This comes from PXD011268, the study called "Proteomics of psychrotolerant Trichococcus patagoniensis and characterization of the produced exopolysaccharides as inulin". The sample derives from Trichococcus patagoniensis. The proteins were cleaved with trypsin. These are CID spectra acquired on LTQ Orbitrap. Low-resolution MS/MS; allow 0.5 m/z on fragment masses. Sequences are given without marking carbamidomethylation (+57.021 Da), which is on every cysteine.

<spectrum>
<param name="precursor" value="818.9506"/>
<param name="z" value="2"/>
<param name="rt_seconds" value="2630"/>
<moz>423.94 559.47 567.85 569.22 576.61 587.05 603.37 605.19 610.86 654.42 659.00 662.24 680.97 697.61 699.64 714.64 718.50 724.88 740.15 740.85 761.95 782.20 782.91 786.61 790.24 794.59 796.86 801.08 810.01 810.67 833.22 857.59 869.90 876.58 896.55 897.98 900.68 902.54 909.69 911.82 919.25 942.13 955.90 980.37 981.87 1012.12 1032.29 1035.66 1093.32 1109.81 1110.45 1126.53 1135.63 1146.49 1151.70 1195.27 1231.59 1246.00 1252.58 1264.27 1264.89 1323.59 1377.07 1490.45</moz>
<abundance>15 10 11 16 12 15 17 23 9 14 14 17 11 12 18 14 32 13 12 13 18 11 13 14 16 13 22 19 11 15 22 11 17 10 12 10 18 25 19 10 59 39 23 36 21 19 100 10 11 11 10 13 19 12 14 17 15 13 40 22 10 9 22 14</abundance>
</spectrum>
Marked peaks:
919.25: y8
1032.29: y9
1195.27: y10
1252.58: y11
1323.59: y12
662.24: y12++
605.19: b6
833.22: b8
1264.27: b12
1490.45: b14
423.94: b5-H2O
587.05: b6-H2O
718.50: y13++ or b7
810.01: parent-H2O++
Suggested sequence: SILAGYLDDSTQILK (very strong, 99%)
Theoretical neutral mass: 1635.8720 Da
Mass error: +9.0 ppm
Explained intensity: 34%
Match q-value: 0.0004
Taxon: Trichococcus patagoniensis
Neutral mass: 1635.887 Da